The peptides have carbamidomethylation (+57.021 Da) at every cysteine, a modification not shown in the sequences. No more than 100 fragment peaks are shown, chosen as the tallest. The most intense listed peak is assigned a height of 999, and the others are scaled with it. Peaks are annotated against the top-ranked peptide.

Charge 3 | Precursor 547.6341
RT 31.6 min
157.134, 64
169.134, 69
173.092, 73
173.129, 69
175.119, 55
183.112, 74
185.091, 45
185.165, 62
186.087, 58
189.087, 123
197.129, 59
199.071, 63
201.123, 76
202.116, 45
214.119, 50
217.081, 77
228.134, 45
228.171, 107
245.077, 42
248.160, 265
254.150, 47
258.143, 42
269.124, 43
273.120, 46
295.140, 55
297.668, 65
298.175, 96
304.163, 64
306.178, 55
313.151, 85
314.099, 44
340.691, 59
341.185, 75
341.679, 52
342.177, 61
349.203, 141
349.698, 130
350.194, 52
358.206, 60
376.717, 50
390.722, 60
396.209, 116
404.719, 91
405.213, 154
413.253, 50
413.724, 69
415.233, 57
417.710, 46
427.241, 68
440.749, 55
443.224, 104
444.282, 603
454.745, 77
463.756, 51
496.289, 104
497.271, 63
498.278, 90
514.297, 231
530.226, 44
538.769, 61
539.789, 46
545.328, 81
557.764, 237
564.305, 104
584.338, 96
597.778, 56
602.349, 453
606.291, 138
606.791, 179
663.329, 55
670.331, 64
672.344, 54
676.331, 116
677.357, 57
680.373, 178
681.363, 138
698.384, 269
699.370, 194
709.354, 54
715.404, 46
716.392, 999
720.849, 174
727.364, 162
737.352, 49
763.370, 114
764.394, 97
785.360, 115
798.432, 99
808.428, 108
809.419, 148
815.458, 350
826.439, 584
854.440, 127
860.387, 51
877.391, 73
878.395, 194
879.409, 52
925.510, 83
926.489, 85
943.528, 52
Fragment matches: 248.160 = y(2) +TK, 444.282 = y(4) +PV, 545.328 = y(5) +T, 602.349 = y(6) +G, 716.392 = y(7) +N, 815.458 = y(8) +V, 943.528 = y(9) +Q, 564.305 = y(11)(2+) +PS, 228.171 = b(2) +VK, 413.253 = b(4) +AN, 514.297 = b(5) +T, 306.178 = b(6)(2+) +P, 698.384 = b(7) +S, 349.698 = b(7)(2+), 826.439 = b(8) +Q, 413.724 = b(8)(2+), 925.510 = b(9) +V, 584.338 = y(6)-H2O, 699.370 = y(7)-NH3, 798.432 = y(8)-NH3, 926.489 = y(9)-NH3, 496.289 = b(5)-H2O, 497.271 = b(5)-NH3, 297.668 = b(6)-NH3(2+), 680.373 = b(7)-H2O, 681.363 = b(7)-NH3, 340.691 = b(7)-H2O(2+), 341.185 = b(7)-NH3(2+), 808.428 = b(8)-H2O, 809.419 = b(8)-NH3, 404.719 = b(8)-H2O(2+), 405.213 = b(8)-NH3(2+), 454.745 = b(9)-NH3(2+), 539.789 = b(11)-H2O(2+), 169.134 = PV-CO internal, 173.129 = VT-CO internal, 183.112 = VT-H2O internal, 185.091 = PS internal, 186.087 = AN internal, 197.129 = PV internal, 201.123 = VT internal, 214.119 = VN internal, 228.134 = QV internal, 273.120 = NGT internal, 295.140 = NTP-H2O internal, 298.175 = TPV internal, 313.151 = NTP internal, 342.177 = QVN internal
Potential peptides:
1. VKANTPSQVNGTPVTK (prob. 0.99)
Modified residues: none
Chemical formula: C70H121N21O24
Calculated mass: 1639.8893 Da
Error: -5.4 ppm
Backbone bonds with an ion: 11 of 15
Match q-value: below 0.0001
Observed mass: 1639.880 Da

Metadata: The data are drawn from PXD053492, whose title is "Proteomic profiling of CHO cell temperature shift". The sample was prepared from Cricetulus griseus. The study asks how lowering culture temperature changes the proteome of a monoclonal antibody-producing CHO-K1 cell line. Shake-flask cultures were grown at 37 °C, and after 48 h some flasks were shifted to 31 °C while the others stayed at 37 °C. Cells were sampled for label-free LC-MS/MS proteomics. Protease for the digest: trypsin. MS2 spectra: HCD, acquired on Orbitrap Eclipse.